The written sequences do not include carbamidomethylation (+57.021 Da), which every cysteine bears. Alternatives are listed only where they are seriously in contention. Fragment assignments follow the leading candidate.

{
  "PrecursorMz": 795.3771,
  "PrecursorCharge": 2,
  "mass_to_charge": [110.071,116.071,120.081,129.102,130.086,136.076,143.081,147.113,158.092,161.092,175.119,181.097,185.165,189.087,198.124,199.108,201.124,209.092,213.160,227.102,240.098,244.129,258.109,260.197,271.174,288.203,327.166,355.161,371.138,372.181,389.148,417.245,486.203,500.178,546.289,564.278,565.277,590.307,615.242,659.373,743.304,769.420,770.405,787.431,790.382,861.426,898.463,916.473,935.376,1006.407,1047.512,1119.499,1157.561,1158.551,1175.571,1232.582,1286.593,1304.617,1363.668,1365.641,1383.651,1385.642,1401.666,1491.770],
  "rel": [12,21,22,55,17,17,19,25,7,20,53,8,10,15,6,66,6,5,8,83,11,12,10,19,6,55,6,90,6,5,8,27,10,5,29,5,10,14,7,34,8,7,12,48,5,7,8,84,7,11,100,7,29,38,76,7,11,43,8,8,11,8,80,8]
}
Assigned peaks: y1 +R at 175.119, y2 +I at 288.203, y3 +E at 417.245, y4 +E at 546.289, y5 +L at 659.373, y6 +Q at 787.431, y7 +E at 916.473, y8 +M at 1047.512, y9 +Q at 1175.571, y10 +E at 1304.617, y11 +P at 1401.666, b2 +ST at 189.087, y1-NH3 at 158.092, y2-NH3 at 271.174, y6-H2O at 769.420, y6-NH3 at 770.405, y7-H2O at 898.463, y9-H2O at 1157.561, y9-NH3 at 1158.551, y10-H2O at 1286.593, y11-H2O at 1383.651, a2 at 161.092, internal-TP-H2O at 181.097, internal-TP at 199.108, internal-PE-H2O at 209.092, internal-PE at 227.102, internal-EQ-H2O at 240.098, internal-EQ at 258.109, internal-PEQ at 355.161, internal-EQM-H2O at 371.138, internal-EQM at 389.148, internal-PEQM at 486.203, internal-PEQME at 615.242, internal-PEQMEQ at 743.304
Candidate sequences: {"STPEQMEQLEEIR": "very high, 99%"}
Modifications: none; Share of listed intensity explained: 75%; Backbone bonds with an ion: 11 of 12; Order not fixed by the main ion series: S1-T2

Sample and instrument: The study's record names Spodoptera frugiperda and Trichoplusia ni. The protein sample was treated with trypsin for digestion. Where isotope peaks gave a fragment's charge, it was converted to its singly charged m/z.